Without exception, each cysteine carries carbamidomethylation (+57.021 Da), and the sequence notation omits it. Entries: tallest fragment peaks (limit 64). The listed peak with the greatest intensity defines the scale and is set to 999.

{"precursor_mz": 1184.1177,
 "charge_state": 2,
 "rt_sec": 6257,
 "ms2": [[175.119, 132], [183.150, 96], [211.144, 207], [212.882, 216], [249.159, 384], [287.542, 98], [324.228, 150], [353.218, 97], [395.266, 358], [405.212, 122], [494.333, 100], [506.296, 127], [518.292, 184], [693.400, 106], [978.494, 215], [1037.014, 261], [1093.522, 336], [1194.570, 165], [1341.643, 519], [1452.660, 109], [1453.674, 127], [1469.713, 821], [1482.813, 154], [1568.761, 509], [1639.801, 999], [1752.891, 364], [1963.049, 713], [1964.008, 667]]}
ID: YLQPLLAVQFTN[+0.9840]LTMDTEIR [99%]
Modified residues: deamidation on N12 | Chemical formula: C107H171N25O33S | Theoretical neutral mass: 2366.2192 Da | Precursor mass error: +0.7 ppm | Backbone bonds with an ion: 11 of 19 | Organism: Homo sapiens | Measured neutral mass: 2366.221 Da | Order not fixed by the main ion series: Y1-Q3, P4-L5, L13-D16, T17-I19
Peaks accounted for: y1 = 175.119, internal-PL-CO = 183.150, internal-PL = 211.144, a2 = 249.159, internal-PLL = 324.228, internal-PLLA = 395.266, b3 = 405.212, internal-PLLAV = 494.333, y4 = 518.292, y8 = 978.494, y9 = 1093.522, y10 = 1194.570, y11 = 1341.643, y12-NH3 = 1452.660, y12-NH3 isotope = 1453.674, y12 = 1469.713, y13 = 1568.761, y14 = 1639.801, y15 = 1752.891, y17 = 1963.049

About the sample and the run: Source organism: Homo sapiens. Proteomic comparison of early stage (IA/IB) lung adenocarcinoma tumor tissue with matched adjacent non-malignant lung tissue from current or former smokers, 38 paired samples. Each sample was analysed in triplicate LC-MS/MS runs in randomized blocks; proteins were related to clinicopathological variables and survival. The peptides come from proteins digested with trypsin. Spectra were acquired by HCD fragmentation.